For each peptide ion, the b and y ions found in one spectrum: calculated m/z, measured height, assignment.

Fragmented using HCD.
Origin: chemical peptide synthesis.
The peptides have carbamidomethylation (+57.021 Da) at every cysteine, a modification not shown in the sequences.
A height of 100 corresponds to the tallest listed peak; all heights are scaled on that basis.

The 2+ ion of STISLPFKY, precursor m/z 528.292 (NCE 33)
BEGIN PEAKS
182.081: 15 y1
189.087: 36 b2
302.171: 4 b3
310.176: 49 y2
334.194: 2 y5++
389.203: 7 b4
434.252: 1 y7++
457.245: 9 y3
554.297: 100 y4
667.381: 19 y5
754.413: 51 y6
867.497: 29 y7
END PEAKS

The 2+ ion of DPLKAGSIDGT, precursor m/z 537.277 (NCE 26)
BEGIN PEAKS
120.066: 87 y1
177.087: 100 y2
213.087: 57 b2
292.114: 25 y3
326.171: 83 b3
335.182: 2 b7++
391.724: 16 b8++
405.198: 9 y4
431.237: 13 y9++
449.237: 83 b9++
454.266: 47 b4
477.748: 61 b10++
479.764: 59 y10++
492.230: 10 y5
525.303: 33 b5
549.251: 8 y6
582.325: 27 b6
620.289: 37 y7
669.357: 34 b7
748.384: 74 y8
782.441: 97 b8
861.468: 40 y9
897.468: 94 b9
954.489: 39 b10
958.520: 1 y10
END PEAKS

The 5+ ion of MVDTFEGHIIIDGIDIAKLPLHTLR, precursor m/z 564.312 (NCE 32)
BEGIN PEAKS
175.119: 8 y1
231.116: 21 b2
346.143: 9 b3
368.727: 7 y6++
387.920: 6 y10+++
389.251: 10 y3
425.269: 10 y7++
482.965: 5 y13+++
489.316: 12 y8++
524.835: 21 y9++
526.310: 11 y4
581.377: 14 y10++
638.890: 31 y11++
639.394: 20 y5
723.943: 15 y13++
736.446: 100 y6
781.457: 23 y14++
791.121: 18 y21+++
824.804: 10 y22+++
837.999: 17 y15++
849.531: 22 y7
894.541: 13 y16++
951.083: 10 y17++
977.625: 9 y8
1048.663: 11 y9
END PEAKS